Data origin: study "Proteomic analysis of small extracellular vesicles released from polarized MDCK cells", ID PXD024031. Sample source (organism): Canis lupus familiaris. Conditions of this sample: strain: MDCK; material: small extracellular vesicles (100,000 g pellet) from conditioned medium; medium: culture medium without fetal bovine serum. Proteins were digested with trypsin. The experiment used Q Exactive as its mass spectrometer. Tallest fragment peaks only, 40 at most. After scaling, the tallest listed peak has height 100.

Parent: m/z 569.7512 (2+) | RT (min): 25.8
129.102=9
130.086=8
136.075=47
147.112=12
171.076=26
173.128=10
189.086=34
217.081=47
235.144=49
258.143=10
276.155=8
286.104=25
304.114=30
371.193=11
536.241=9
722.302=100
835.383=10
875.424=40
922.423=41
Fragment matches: 147.11 -> y1+ +K; 276.16 -> y2+ +E; 536.24 -> y4+ +EM; 722.30 -> y6+ +GE; 835.38 -> y7+ +I; 922.42 -> y8+ +S; 217.08 -> b2+ +TD; 304.11 -> b3+ +S; 129.10 -> y1-H2O+; 130.09 -> y1-NH3+; 258.14 -> y2-H2O+; 286.10 -> b3-H2O+; 189.09 -> a2+
Candidate: TDSIGEEMEK
How sure: 0.99
Elemental formula: C45H75N11O21S
Theoretical neutral mass: 1137.4860 Da
Precursor error: +1.6 ppm
Explained intensity: 65%
Bond coverage: 6 of 9
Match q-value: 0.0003
Protein match: Versican core protein (VCAN, A0A8P0NAS1)
Organism: Canis lupus
Precursor neutral mass: 1137.488 Da